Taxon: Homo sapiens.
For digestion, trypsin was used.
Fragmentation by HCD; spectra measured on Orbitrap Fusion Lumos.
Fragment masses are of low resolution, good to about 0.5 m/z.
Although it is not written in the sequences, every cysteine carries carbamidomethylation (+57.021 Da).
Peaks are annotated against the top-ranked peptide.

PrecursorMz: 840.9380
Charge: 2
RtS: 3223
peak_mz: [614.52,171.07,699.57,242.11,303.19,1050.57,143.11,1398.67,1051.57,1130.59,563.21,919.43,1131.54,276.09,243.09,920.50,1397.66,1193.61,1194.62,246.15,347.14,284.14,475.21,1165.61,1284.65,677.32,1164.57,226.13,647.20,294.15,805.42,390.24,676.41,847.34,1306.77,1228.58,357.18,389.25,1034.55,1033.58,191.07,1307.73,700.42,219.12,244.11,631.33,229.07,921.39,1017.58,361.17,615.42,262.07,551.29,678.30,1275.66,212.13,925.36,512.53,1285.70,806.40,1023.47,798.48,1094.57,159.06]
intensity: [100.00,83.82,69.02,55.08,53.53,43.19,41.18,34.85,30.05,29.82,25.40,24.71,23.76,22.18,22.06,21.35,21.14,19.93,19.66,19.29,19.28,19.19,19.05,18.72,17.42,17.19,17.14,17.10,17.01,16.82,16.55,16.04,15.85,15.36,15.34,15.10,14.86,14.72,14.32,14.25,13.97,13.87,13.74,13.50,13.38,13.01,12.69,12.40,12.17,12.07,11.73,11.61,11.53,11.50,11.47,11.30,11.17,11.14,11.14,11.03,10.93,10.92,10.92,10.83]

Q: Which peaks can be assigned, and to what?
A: 246.15 is y2 | 1050.57 is y9 | 1164.57 is y10 | 805.42 is y14^2 | 171.07 is b2 | 242.11 is b3 | 389.25 is b4 | 631.33 is b6 | 1094.57 is b10 | 1193.61 is b11 | 1306.77 is b12 | 229.07 is y2-NH3 | 357.18 is y3-H2O | 1033.58 is y9-NH3 | 1275.66 is y11-NH3 | 143.11 is a2 | 361.17 is a4 | 1165.61 is a11 | 1051.57 is y9 M+1 | 1307.73 is b12 M+1

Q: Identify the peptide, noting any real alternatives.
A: AVAFQNPQTHVIENL
Assignment confidence: near certain, 99%
Could also be: none found